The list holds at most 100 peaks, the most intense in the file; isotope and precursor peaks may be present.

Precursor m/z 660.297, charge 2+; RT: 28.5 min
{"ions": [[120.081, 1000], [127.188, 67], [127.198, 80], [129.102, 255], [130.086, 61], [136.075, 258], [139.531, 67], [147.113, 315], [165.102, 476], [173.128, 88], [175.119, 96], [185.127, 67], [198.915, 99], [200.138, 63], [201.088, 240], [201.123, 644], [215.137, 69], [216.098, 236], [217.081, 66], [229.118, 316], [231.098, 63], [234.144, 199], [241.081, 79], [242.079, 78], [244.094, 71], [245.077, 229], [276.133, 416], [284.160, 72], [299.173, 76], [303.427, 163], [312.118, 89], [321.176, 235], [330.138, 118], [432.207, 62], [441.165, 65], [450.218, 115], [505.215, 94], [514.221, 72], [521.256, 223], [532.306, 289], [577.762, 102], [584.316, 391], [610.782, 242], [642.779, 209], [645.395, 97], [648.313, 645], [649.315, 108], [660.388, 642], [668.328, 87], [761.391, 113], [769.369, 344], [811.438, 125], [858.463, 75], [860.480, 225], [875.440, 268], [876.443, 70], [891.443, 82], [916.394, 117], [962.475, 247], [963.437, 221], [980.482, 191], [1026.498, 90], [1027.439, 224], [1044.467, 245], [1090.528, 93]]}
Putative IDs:
  FQQM[Oxidation]TFAESSK [0.90]
Modifications: oxidation on M4
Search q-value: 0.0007
Measured neutral mass: 1318.579 Da
Fragment ions: 147.113 = y1, 234.144 = y2, 321.176 = y3, 450.218 = y4, 521.256 = y5, 668.328 = y6, 769.369 = y7, 1044.467 = y9, 276.133 = b2, 129.102 = y1-H2O, 130.086 = y1-NH3, 432.207 = y4-H2O, 1027.439 = y9-NH3, 514.221 = y9-NH3^2, 577.762 = y10-H2O^2, 120.081 = imm F

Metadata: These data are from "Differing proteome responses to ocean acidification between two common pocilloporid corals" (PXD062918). Organism: Stylophora pistillata. Sample conditions: material: whole body tissue; treatment: seawater pCO2 ~480 ppm (control); time: 62 days; medium: seawater at 28 C; method: Q Exactive HF, label-free. The digestion used trypsin. Precursors were fragmented using HCD.